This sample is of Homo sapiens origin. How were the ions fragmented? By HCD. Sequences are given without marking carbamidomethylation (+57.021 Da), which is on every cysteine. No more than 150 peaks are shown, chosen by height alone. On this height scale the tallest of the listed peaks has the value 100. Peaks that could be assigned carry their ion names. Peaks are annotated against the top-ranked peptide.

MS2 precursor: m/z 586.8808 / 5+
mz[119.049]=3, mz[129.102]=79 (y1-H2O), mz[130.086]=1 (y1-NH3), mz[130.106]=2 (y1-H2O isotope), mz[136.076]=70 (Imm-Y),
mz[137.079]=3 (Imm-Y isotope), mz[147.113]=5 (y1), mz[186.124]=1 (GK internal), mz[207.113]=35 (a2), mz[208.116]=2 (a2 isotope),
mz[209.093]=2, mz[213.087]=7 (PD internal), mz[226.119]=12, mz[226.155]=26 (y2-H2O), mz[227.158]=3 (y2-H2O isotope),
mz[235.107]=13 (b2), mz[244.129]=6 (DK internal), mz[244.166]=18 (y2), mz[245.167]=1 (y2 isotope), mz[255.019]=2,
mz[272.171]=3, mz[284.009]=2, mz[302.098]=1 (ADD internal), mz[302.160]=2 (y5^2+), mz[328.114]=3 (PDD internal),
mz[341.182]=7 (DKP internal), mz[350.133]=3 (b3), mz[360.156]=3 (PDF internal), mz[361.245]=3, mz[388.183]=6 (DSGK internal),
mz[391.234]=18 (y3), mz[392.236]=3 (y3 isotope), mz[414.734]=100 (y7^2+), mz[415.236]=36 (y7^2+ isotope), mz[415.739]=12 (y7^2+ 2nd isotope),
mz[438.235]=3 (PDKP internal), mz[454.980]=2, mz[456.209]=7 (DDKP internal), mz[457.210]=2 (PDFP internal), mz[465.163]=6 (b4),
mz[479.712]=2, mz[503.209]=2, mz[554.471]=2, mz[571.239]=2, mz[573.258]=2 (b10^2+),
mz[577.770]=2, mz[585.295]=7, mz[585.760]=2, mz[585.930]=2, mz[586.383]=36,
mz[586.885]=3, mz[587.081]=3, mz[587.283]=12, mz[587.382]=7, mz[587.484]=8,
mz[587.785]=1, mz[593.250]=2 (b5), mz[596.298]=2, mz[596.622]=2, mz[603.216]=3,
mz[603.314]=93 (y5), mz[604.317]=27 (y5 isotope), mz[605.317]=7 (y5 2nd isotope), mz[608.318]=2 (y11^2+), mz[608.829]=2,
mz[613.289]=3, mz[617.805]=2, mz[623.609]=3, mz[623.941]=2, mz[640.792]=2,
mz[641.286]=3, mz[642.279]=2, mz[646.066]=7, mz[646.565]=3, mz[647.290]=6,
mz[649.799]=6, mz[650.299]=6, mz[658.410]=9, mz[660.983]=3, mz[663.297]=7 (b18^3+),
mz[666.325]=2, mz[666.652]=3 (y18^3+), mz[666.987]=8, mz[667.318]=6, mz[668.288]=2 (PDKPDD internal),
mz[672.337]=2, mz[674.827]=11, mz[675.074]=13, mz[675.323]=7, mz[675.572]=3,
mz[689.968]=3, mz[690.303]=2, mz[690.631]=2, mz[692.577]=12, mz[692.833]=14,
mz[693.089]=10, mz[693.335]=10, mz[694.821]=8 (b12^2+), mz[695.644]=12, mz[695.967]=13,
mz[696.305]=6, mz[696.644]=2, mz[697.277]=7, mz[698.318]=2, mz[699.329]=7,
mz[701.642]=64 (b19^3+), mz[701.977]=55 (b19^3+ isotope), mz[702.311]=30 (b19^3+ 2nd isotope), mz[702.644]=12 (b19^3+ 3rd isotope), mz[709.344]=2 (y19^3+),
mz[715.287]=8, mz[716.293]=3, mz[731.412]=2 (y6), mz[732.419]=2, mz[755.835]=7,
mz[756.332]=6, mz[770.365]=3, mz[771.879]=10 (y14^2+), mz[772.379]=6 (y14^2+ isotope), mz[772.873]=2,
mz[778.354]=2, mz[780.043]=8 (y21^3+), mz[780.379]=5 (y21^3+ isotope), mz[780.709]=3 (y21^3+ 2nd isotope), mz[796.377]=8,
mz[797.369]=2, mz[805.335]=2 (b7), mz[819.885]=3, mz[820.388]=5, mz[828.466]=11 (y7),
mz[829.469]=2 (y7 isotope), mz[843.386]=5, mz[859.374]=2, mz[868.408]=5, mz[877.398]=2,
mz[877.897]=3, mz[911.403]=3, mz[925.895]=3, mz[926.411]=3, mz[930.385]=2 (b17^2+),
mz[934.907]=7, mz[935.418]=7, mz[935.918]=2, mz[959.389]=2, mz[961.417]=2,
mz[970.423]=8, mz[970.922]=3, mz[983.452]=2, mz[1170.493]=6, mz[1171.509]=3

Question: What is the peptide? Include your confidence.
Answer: YADDKPDKPDDKPDDSGKDPKPDFPK
Probability correct: 99%
Competing matches: none

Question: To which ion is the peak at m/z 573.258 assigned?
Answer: m/z 573.258, ion b10^2+, the first 10 residues (YADDKPDKPD), charge 2+.